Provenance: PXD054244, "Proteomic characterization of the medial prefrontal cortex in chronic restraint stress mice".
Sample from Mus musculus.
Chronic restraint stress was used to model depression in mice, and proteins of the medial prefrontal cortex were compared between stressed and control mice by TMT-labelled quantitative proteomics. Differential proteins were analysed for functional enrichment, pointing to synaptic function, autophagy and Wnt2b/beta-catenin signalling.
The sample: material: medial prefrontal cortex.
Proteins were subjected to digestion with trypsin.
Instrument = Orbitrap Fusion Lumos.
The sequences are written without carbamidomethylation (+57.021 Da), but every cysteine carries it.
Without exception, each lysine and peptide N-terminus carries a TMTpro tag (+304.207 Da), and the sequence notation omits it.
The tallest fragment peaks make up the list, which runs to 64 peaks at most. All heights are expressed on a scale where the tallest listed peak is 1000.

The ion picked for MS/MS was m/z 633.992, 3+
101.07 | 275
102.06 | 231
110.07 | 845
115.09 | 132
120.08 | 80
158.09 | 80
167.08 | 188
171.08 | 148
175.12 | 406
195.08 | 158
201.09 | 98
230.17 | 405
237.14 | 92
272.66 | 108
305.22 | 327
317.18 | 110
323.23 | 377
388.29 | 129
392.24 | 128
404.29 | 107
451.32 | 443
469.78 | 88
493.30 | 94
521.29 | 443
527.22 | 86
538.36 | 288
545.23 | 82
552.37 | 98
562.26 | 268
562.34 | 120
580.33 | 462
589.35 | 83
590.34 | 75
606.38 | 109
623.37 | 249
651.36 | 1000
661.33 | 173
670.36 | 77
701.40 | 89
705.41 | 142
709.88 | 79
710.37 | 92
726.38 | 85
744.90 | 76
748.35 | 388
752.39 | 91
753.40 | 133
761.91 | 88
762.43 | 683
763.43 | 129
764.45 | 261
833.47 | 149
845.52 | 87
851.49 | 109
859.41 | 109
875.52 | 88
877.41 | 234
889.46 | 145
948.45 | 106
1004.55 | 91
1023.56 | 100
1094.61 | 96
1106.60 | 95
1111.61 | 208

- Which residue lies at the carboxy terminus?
  Arginine, symbol R.

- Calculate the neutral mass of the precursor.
  M = (m/z − 1.00728) × 3 = 1898.954 Da.

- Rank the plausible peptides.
  STSALSTAESVGQSDR (99%)

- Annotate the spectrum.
  imm(Q) (101.07) | imm(E) (102.06) | y1-NH3 (158.09) | y1 (175.12) | tag ion (305.22) | b1 (392.24) | b2 (493.30) | y5-NH3 (545.23) | y5 (562.26) | b3 (580.33) | b4 (651.36) | y6 (661.33) | y7 (748.35) | b5 (764.45) | b6-H2O (833.47) | b6 (851.49) | y8-H2O (859.41) | y8 (877.41) | y9 (948.45) | b8 (1023.56)

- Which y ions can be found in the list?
  y1, y5, y6, y7, y8 and y9.